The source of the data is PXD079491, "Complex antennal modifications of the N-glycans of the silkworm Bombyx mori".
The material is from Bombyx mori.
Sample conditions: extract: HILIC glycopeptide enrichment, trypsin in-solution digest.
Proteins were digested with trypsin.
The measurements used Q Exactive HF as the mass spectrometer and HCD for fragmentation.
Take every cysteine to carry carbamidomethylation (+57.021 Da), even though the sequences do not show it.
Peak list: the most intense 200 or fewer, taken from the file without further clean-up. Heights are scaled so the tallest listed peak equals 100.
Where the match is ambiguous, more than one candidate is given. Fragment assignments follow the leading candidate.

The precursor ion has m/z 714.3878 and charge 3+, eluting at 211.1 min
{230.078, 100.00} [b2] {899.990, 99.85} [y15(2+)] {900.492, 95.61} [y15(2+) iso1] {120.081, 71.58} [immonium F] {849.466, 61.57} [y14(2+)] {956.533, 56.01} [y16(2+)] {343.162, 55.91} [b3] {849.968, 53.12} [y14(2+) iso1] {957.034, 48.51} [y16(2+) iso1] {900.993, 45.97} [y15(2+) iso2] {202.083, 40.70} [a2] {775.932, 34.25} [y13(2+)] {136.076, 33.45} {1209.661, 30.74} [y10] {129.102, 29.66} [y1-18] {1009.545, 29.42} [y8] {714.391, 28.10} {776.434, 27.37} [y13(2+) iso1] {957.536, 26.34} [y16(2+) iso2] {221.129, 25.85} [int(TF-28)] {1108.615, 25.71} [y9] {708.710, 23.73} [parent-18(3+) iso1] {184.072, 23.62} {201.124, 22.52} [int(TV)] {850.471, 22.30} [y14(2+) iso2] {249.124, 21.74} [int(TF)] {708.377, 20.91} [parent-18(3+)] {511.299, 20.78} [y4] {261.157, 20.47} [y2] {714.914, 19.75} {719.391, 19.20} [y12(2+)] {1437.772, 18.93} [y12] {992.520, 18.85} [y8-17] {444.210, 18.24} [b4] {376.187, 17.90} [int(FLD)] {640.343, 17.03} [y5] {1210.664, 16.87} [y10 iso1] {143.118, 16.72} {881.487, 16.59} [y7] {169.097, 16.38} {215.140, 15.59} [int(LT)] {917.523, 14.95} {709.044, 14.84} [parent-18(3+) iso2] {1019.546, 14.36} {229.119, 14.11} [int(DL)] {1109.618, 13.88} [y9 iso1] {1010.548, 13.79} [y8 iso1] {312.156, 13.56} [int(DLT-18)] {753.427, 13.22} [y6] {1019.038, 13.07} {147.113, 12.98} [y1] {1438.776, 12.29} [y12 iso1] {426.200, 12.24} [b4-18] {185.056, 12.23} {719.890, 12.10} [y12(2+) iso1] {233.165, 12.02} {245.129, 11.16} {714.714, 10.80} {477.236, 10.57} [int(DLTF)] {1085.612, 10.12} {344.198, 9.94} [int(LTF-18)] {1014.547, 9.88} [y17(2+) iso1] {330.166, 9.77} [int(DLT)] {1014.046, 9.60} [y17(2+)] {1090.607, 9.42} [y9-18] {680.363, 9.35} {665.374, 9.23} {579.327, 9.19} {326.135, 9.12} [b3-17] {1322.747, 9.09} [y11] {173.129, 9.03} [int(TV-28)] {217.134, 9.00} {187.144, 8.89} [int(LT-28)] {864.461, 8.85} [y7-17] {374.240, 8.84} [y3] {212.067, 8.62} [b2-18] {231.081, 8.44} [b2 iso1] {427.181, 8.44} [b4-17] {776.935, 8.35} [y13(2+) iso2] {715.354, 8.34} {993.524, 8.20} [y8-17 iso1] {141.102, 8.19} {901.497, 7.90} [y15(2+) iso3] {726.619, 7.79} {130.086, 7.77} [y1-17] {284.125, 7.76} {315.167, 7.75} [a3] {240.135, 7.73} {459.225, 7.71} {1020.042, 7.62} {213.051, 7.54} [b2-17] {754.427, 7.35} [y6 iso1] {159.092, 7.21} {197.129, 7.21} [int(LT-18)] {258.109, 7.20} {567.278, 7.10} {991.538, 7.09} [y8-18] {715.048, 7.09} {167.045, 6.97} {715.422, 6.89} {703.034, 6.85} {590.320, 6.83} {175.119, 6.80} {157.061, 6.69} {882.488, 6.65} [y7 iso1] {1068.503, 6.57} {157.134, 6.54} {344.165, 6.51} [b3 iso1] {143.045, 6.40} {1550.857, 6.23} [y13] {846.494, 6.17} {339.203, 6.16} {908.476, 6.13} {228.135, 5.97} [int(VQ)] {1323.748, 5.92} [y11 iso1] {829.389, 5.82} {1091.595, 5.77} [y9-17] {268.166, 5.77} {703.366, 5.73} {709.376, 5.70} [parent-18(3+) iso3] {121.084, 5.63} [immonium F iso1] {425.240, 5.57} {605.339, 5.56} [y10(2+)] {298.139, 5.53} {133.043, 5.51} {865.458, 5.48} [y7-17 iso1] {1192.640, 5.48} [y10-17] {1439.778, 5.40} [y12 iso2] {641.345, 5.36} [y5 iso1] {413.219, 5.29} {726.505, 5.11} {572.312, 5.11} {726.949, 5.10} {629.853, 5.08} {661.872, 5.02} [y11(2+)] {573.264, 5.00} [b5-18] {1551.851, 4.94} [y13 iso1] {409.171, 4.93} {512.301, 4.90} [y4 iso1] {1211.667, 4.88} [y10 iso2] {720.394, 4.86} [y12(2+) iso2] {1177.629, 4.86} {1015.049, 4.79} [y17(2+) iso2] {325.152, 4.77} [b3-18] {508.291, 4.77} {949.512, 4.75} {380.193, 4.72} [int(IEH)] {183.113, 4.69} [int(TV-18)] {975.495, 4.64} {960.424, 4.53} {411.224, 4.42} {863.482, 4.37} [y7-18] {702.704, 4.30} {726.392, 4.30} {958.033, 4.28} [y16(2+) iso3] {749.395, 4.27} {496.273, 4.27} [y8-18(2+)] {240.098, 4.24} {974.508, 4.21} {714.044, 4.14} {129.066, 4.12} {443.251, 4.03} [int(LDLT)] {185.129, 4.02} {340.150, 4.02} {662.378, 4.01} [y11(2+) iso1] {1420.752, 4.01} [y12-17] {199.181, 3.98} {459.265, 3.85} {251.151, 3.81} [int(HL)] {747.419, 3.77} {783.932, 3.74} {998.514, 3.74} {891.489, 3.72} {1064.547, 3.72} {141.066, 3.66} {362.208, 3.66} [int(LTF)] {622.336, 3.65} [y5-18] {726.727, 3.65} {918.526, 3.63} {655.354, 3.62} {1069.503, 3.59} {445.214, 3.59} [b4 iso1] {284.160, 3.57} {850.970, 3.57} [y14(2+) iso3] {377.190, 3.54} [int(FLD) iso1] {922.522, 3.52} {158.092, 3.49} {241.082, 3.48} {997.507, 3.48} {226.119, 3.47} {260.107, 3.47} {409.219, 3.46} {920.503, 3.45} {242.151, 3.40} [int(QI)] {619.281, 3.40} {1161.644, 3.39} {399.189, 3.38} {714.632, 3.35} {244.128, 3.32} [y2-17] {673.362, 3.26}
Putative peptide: NDLTFLDLTVQQIEHLNK
ID confidence: 0.99
PTMs: none; Explained intensity: 73%; Cleavages seen: 17 of 17; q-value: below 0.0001; Neutral mass: 2140.142 Da